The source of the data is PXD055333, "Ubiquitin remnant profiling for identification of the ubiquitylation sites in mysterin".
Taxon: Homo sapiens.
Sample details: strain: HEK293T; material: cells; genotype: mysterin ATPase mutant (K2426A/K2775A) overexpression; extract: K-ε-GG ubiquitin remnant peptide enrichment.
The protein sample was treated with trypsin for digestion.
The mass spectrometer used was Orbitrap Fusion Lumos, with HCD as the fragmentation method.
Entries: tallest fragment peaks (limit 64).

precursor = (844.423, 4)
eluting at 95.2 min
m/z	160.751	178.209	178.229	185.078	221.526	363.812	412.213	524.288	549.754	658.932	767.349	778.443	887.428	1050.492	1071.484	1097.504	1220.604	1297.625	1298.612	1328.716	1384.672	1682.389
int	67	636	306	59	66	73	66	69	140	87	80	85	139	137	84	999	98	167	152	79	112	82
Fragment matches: 1097.504 y9 | 1297.625 y11 | 887.428 b7 | 1050.492 b8 | 1220.604 b10
Top candidate: MK[GG]EIAEAYLGYPVTNAVITVPAYFNDSQR
P(correct): 60%